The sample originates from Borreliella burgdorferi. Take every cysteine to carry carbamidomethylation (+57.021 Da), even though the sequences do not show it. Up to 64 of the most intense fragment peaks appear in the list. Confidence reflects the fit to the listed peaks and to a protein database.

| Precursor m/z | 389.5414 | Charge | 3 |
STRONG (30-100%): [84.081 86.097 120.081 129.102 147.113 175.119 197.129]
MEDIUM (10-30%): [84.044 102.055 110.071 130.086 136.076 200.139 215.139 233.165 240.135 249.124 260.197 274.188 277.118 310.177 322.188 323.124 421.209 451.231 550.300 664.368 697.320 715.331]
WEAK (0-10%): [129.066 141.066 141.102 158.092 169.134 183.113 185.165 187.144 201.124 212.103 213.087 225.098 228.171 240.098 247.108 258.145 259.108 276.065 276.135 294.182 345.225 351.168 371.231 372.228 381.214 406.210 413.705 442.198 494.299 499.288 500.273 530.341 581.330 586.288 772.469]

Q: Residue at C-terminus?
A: The residue is lysine (K).

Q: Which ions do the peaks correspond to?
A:
147.113: y1 +K
310.177: y2 +Y
586.288: y4 +FE
715.331: y5 +E
581.330: b5
129.102: y1-H2O
130.086: y1-NH3
421.209: y3-H2O
697.320: y5-H2O
413.705: y6-NH3 2+
84.044: a1
197.129: a2
84.081: K-NH3 immonium
86.097: L/I immonium
102.055: E immonium
120.081: F immonium
136.076: Y immonium

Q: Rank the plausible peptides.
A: [Glu->pyro-Glu]-ELVKEFEYK (firm)

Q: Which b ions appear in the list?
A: b5.

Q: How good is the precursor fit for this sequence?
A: The calculated value is m/z 389.5413, and the resulting error is +0.4 ppm.